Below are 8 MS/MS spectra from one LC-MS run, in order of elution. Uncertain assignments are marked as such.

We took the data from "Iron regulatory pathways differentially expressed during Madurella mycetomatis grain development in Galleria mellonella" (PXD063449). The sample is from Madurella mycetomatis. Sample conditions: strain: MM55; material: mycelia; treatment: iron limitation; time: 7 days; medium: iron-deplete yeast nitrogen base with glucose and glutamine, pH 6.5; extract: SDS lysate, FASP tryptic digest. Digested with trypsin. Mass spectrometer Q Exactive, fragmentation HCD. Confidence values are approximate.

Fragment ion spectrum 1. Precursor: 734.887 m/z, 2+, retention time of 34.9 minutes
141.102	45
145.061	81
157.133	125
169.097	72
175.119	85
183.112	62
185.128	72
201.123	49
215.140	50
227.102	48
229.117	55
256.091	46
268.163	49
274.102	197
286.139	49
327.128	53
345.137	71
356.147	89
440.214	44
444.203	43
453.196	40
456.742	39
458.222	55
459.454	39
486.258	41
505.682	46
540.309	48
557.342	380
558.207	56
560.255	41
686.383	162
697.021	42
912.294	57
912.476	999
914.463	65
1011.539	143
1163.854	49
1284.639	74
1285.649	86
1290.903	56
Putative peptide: ALSGEVPEEPVVSR (prob. 0.90)
Molecular formula: C63H105N17O23 | Calculated monoisotopic mass: 1467.7569 Da | Explained intensity: 78% | Cleavages seen: 6 of 13 | Source protein: Pre-mRNA-processing factor 19 (MMYC01_200392, A0A175WJH9) | Residues: 4-17
Peak annotations: 912.476 = y8 | 557.342 = y5 | 274.102 = int SGE | 686.383 = y6 | 1011.539 = y9 | 157.133 = a2 | 356.147 = int PEE | 1285.649 = y12 isotope | 175.119 = y1 | 145.061 = int SG | 1284.639 = y12 | 185.128 = b2 | 183.112 = int LS-H2O | 458.222 = b5 | 229.117 = int EV | 286.139 = int GEV | 201.123 = int LS | 227.102 = int PE | 540.309 = y5-NH3 | 256.091 = int SGE-H2O | 440.214 = b5-H2O | 453.196 = int PEEP | 456.742 = y8²⁺

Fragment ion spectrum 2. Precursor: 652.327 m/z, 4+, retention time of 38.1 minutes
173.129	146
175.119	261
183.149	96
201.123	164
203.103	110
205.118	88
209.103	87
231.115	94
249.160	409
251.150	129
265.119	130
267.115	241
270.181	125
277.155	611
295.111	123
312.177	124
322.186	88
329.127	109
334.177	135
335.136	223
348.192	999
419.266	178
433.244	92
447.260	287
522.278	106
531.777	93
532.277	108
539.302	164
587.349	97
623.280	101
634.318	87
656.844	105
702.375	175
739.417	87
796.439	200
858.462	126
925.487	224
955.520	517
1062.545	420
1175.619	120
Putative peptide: KVMYLEDDDIAHIHEGSLNIHR picked at isotope +1 (prob. 0.90)
Molecular formula: C113H177N33O36S | Calculated monoisotopic mass: 2604.2755 Da | Explained intensity: 27% | Cleavages seen: 10 of 21 | Source protein: glutamine--fructose-6-phosphate transaminase (isomerizing) (MMYC01_206303, A0A175VXW8) | Residues: 292-313
Peak annotations: 1062.545 = y9 | 175.119 = y1 | 925.487 = y8 | 796.439 = y7 | 539.302 = y4 | 312.177 = y2 | 1175.619 = y10 | 532.277 = y9²⁺ isotope | 522.278 = b4 | 656.844 = y11²⁺ | 531.777 = y9²⁺ | 322.186 = int IAH | 739.417 = y6

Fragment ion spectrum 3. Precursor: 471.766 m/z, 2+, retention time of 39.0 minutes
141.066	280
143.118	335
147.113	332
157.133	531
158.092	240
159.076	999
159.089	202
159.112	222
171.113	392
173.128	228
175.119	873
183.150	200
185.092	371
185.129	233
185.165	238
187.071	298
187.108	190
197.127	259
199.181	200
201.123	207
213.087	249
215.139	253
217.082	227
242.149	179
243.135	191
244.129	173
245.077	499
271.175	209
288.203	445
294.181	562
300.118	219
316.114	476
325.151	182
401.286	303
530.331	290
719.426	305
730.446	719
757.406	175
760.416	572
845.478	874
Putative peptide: PDSLELIR (prob. 0.99)
Molecular formula: C41H71N11O14 | Calculated monoisotopic mass: 941.5182 Da | Explained intensity: 34% | Cleavages seen: 7 of 7
Peak annotations: 845.478 = y7 | 175.119 = y1 | 730.446 = y6 | 288.203 = y2 | 185.092 = a2 | 401.286 = y3 | 530.331 = y4 | 213.087 = b2 | 158.092 = y1-NH3 | 300.118 = b3 | 271.175 = y2-NH3

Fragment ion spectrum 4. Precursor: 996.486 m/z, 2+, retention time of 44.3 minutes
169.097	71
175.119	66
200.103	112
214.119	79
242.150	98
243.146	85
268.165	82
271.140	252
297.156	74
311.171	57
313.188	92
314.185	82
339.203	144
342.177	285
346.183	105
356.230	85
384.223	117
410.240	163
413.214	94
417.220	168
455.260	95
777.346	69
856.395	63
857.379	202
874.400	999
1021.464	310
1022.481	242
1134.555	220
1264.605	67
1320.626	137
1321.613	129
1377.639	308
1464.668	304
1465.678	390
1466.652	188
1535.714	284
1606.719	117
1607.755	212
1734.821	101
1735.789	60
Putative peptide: AAIGAAASGGELFPSSGEAGGGR picked at isotope +2 (prob. 0.99)
Molecular formula: C83H132N26O31 | Calculated monoisotopic mass: 1988.9552 Da | Explained intensity: 70% | Cleavages seen: 14 of 22 | Source protein: Essential for maintenance of the cell wall protein 1 (MMYC01_201710, A0A175WF52) | Residues: 911-933
Peak annotations: 874.400 = y10 | 1465.678 = y16 isotope | 1021.464 = y11 | 1377.639 = y15 | 1464.668 = y16 | 1535.714 = y17 | 271.140 = int GAAA | 1134.555 = y12 | 857.379 = y10-NH3 | 417.220 = y5 | 1320.626 = y14 | 384.223 = b5 | 1606.719 = y18 | 200.103 = int GAA | 346.183 = y4 | 1734.821 = y20 | 242.150 = int AIG | 455.260 = b6 | 313.188 = b4 | 356.230 = a5 | 214.119 = int AAA | 777.346 = y9 | 175.119 = y1 | 856.395 = y10-H2O

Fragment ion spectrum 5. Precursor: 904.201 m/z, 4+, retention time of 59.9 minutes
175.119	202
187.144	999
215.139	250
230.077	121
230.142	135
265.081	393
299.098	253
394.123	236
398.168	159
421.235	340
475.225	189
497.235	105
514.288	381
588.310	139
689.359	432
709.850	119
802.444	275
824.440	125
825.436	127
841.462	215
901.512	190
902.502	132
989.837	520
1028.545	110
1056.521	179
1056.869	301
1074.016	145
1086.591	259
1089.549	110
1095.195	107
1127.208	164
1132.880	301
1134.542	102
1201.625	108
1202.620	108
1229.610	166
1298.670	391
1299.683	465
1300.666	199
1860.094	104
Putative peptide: TINDSLPAGERPITPEEC[Carbamidomethyl]LVFEDSVPGVEAGRR picked at isotope +3 (prob. 0.85); or TIN[Deamidated]DSLPAGERPITPEEC[Carbamidomethyl]LVFEDSVPGVEAGRR picked at isotope +2 (prob. 0.05)
Either deamidation, or the instrument picked a heavier isotope.
Molecular formula: C154H248N44O54S | Calculated monoisotopic mass: 3609.7733 Da | Explained intensity: 49% | Cleavages seen: 9 of 32 | Source protein: Pseudouridine-5'-phosphatase (MMYC01_208061, A0A175VUF9) | Residues: 190-222
Peak annotations (first sequence): 187.144 = a2 | 989.837 = y27³⁺ | 1298.670 = y23-NH3²⁺ | 514.288 = y10²⁺ | 421.235 = y8²⁺ | 1132.880 = y31³⁺ | 215.139 = b2 | 841.462 = y8 | 175.119 = y1 | 1056.521 = y29³⁺ | 588.310 = y5 | 230.142 = y4²⁺ | 825.436 = y8-NH3 isotope | 824.440 = y8-NH3 | 230.077 = int ND | 709.850 = y13²⁺

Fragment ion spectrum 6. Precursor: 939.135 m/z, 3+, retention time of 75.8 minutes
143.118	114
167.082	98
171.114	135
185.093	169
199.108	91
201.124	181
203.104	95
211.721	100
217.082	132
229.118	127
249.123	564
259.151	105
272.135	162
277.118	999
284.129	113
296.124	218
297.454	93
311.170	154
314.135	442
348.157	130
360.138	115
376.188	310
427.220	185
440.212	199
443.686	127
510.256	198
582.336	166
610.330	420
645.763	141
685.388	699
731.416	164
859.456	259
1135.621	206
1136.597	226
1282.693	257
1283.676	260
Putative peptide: FEVAEPSEITEEAVFAELHPNVEVK picked at isotope +2 (prob. 0.60)
Peak annotations: 277.118 = b2 | 685.388 = y6 | 249.123 = a2 | 314.135 = int EPS | 376.188 = b3 | 1282.693 = y11 | 296.124 = int EPS-H2O | 1135.621 = y10 | 427.220 = int PSEI | 311.170 = int PNV | 348.157 = int FAE

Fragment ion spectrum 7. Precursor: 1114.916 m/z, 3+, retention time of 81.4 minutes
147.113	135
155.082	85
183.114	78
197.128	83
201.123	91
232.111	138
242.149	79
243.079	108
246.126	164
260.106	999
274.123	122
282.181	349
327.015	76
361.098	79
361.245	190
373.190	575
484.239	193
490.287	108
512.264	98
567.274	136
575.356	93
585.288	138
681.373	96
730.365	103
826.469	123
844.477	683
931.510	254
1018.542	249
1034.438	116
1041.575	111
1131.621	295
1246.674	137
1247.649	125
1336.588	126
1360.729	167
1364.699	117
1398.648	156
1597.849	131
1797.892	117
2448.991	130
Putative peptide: VC[Carbamidomethyl]IIQSLTMESPGRDPVVIDLSSPGSLETLK picked at isotope +1 (prob. 0.90)
Molecular formula: C144H245N37O49S2 | Calculated monoisotopic mass: 3340.7258 Da | Explained intensity: 67% | Cleavages seen: 10 of 30 | Source protein: Rho GDP-dissociation inhibitor (MMYC01_201583, A0A175WCD7) | Residues: 61-91
Peak annotations: 260.106 = b2 | 844.477 = y8 | 373.190 = b3 | 1131.621 = y11 | 931.510 = y9 | 1018.542 = y10 | 484.239 = int PGSLE | 361.245 = y3 | 246.126 = int C[Carbamidomethyl]I-CO | 585.288 = int PGSLET | 232.111 = a2 | 147.113 = y1 | 826.469 = y8-H2O | 274.123 = int C[Carbamidomethyl]I | 1364.699 = y26²⁺ | 490.287 = y4 | 201.123 = int SL | 155.082 = int PG | 197.128 = int PV | 242.149 = int IQ | 183.114 = int SL-H2O

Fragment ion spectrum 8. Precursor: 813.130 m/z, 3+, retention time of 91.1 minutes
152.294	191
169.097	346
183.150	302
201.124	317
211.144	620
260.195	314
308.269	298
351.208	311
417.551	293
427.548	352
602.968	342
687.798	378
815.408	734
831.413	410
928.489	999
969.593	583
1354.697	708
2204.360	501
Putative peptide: TRFPPSELPLSELPLLISGELK picked at isotope +1 (prob. 0.60)
Peak annotations: 928.489 = b8 | 815.408 = b7 | 1354.697 = b12 | 211.144 = int LP | 969.593 = y9 | 201.124 = int LS | 260.195 = y2 | 183.150 = int LP-CO